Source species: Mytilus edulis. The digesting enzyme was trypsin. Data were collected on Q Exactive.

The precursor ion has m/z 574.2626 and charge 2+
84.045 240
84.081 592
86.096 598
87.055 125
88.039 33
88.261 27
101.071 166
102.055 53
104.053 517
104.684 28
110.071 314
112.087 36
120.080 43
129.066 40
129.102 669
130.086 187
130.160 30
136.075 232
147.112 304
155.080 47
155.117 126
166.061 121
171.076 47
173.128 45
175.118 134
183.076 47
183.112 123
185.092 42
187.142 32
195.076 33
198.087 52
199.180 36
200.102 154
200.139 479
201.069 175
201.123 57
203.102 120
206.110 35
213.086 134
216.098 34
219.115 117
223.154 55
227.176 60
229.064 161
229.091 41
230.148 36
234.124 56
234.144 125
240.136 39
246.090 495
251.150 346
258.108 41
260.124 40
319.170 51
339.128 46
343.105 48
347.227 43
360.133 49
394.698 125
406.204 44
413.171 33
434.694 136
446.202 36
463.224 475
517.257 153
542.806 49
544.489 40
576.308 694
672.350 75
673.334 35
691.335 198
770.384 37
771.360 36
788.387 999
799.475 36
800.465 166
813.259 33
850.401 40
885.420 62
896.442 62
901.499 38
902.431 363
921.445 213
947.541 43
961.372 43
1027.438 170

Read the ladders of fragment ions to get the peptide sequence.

Taking the precursor at m/z 574.2626 with its charge of 2+, we get a neutral mass of 1146.511 Da.

The y series is read from the C-terminus and starts from water plus a proton (19.018):
y1 175.118: +156.100 = R
y3 319.170: +144.052 = a mass that would fit G + S
y4 406.204: +87.034 = S
y5 463.224: +57.020 = G
y6 576.308: +113.084 = L/I
y7 691.335: +115.027 = D
y8 788.387: +97.052 = P
y9 902.431: +114.044 = N
Subtracting the last y ion from MH+: 245.09 = a mass that would fit M + N

The b ladder begins at 1.007 (a proton) and is read from the N-terminus:
b2 246.090: +245.083 = a mass that would fit M + N
b3 360.133: +114.043 = N

What the steps support is <245.083>NPDLGS<144.052>R; they leave the rest open. Read L as L or I.

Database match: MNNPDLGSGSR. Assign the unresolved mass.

- MN: calculated 245.083, observed 245.083
- GS: calculated 144.053, observed 144.052
Peptide mass: 1146.509 Da (calculated).

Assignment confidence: 99%
Fragment matches: 86.096 imm L/I, 87.055 imm N, 88.039 imm D, 104.053 imm M, 112.087 imm R-NH3, 175.118 y1, 185.092 internal PD-CO, 213.086 internal PD, 229.064 b2-NH3, 229.091 internal NN, 246.090 b2, 319.170 y3, 343.105 b3-NH3, 360.133 b3, 394.698 y8++, 406.204 y4, 446.202 y5-NH3, 463.224 y5, 576.308 y6, 691.335 y7, 770.384 y8-H2O, 771.360 y8-NH3, 788.387 y8, 902.431 y9